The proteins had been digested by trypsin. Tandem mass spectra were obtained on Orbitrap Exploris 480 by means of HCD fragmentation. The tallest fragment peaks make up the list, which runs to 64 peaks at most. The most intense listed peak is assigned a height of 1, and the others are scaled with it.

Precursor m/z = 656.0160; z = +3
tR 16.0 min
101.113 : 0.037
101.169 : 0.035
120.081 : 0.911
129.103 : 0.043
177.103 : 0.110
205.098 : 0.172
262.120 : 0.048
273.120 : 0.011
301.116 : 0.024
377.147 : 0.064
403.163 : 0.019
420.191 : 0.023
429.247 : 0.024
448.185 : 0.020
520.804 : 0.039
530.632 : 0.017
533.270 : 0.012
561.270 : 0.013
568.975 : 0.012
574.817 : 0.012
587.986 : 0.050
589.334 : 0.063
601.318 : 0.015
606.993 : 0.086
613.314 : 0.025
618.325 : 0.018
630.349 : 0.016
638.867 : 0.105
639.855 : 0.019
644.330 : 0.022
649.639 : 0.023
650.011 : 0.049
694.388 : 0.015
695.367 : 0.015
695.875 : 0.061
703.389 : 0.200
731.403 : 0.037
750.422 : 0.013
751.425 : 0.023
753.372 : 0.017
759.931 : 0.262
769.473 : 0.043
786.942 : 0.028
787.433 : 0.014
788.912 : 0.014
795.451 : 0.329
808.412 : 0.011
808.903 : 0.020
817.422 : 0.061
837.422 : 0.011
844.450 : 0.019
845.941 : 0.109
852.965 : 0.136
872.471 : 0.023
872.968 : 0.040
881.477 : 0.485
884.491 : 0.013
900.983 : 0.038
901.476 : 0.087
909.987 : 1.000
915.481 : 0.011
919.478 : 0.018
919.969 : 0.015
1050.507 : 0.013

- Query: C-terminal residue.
  Lysine, written K.

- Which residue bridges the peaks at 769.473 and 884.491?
  gap=115.018; residue=aspartate (D); residue mass=115.027

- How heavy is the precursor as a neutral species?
  The value is 1965.026 Da, the product of (m/z − 1.00728) and 3.

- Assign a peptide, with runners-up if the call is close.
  {"FGGDALEVHRDAIRPGQK": "almost certain, 99%"}

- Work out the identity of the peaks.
  y17 2+: 909.987
immonium F: 120.081
y16 2+: 881.477
y14 2+: 795.451
y13 2+: 759.931
y12 2+: 703.389
b2: 205.098
y15 2+: 852.965
a2: 177.103
y11 2+: 638.867
y17-NH3 2+: 901.476
y17 3+: 606.993
b4: 377.147
y10 2+: 589.334
y16 3+: 587.986
parent-H2O 3+: 650.011
b3: 262.120
y1-H2O: 129.103
y7: 769.473
y16-NH3 2+: 872.968
y9 2+: 520.804
y17-H2O 2+: 900.983
y14-NH3 2+: 786.942
int(GGDA): 301.116
y4: 429.247
y13-NH3 2+: 751.425
y16-H2O 2+: 872.471
a5: 420.191
b5: 448.185
y15-NH3 2+: 844.450
y11-NH3 2+: 630.349
y12-H2O 2+: 694.388
y8: 884.491
b6: 561.270
y15 3+: 568.975